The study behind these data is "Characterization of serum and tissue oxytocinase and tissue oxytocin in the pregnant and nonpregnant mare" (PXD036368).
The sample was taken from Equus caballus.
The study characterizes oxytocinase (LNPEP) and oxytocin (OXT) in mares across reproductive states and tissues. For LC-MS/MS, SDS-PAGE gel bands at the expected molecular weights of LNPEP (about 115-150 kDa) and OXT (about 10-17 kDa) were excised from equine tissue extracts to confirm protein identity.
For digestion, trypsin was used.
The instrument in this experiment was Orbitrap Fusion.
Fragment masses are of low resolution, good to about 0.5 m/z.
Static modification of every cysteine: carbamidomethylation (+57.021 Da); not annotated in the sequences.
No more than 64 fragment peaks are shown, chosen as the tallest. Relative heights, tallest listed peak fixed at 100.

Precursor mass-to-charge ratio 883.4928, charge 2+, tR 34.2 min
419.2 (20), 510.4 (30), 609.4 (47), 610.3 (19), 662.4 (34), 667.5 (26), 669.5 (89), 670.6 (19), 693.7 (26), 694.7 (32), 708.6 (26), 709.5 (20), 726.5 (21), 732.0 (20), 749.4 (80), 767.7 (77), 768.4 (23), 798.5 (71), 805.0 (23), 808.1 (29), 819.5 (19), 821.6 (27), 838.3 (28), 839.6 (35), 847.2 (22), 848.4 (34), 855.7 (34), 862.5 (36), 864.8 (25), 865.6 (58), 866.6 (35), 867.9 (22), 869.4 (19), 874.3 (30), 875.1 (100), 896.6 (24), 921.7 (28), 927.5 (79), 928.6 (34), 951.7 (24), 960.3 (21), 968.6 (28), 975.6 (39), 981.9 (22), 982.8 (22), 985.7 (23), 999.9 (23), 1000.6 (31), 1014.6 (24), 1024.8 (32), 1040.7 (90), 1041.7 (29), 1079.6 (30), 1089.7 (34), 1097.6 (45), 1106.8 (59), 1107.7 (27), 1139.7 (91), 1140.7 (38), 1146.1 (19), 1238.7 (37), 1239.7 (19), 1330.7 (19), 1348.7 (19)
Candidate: VSVNGAVVLEEPVGQLR (prob. 90%)
Elemental formula: C77H132N22O25
Mass error: -1.3 ppm
Matched intensity: 39%
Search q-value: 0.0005
Protein: Phosphoribosylformylglycinamidine synthase (PFAS, F7DW21)
Residues: 1048-1064
Species: Equus caballus
Observed mass: 1764.971 Da
Ion assignments:
m/z 510.4: b6-H2O
m/z 609.4: b7-H2O
m/z 669.5: y6
m/z 670.6: y6 iso1
m/z 726.5: b8
m/z 798.5: y7
m/z 821.6: b9-H2O
m/z 839.6: b9
m/z 874.3: parent-H2O²⁺
m/z 927.5: y8
m/z 928.6: y8 iso1
m/z 968.6: b10
m/z 1040.7: y9
m/z 1041.7: y9 iso1
m/z 1079.6: b11-H2O
m/z 1097.6: b11
m/z 1139.7: y10
m/z 1140.7: y10 iso1
m/z 1238.7: y11
m/z 1239.7: y11 iso1